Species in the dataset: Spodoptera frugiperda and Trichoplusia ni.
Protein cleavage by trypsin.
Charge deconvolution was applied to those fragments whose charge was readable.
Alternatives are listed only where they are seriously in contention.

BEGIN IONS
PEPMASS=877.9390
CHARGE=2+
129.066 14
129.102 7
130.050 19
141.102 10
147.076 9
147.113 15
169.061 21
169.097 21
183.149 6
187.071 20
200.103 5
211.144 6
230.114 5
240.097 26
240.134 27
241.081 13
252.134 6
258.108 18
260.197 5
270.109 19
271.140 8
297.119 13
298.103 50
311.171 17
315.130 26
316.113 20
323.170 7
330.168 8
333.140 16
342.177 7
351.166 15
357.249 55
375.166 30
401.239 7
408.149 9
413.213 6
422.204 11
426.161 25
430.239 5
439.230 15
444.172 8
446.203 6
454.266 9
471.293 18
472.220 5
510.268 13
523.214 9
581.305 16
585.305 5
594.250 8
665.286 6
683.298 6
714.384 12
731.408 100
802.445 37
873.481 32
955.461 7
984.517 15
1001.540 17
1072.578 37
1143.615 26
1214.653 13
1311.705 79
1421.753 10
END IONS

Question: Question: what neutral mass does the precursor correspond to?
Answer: From (m/z − 1.00728) × 2 we get 1753.863 Da.

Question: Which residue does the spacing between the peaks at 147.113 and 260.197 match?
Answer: The separation is 113.084, consistent with leucine or isoleucine (L/I) at residue mass 113.084.

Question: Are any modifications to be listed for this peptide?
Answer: No modification to report.

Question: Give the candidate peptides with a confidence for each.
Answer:
1. EGEQPAAAQAAPYNPLK, almost certain

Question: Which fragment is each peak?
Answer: 129.102 [y1-H2O+] | 141.102 [PA-CO internal] | 147.113 [y1+] | 169.061 [b2-H2O+] | 169.097 [PA internal] | 183.149 [PL-CO internal] | 187.071 [b2+] | 200.103 [AQ internal] | 211.144 [PL internal] | 230.114 [EQ-CO internal] | 240.097 [EQ-H2O internal] | 240.134 [PAA internal] | 258.108 [EQ internal] | 260.197 [y2+] | 271.140 [AAQ internal] | 297.119 [GEQ-H2O internal] | 298.103 [b3-H2O+] | 311.171 [PAAA internal] | 315.130 [GEQ internal] | 316.113 [b3+] | 342.177 [AAAQ internal] | 357.249 [y3+] | 375.166 [PYN internal] | 426.161 [b4-H2O+] | 439.230 [PAAAQ internal] | 444.172 [b4+] | 446.203 [APYN internal] | 454.266 [y4-NH3+] | 471.293 [y4+] | 472.220 [PYNP internal] | 510.268 [PAAAQA internal] | 523.214 [b5-H2O+] | 585.305 [PYNPL internal] | 594.250 [b6-H2O+] | 665.286 [b7-H2O+] | 683.298 [b7+] | 714.384 [y6-NH3+] | 731.408 [y6+] | 802.445 [y7+] | 873.481 [y8+] | 984.517 [y9-NH3+] | 1001.540 [y9+] | 1072.578 [y10+] | 1143.615 [y11+] | 1214.653 [y12+] | 1311.705 [y13+]

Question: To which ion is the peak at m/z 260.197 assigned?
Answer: The peak at m/z 260.197 is assigned to y2+, which represents the last 2 residues (LK), charge 1+.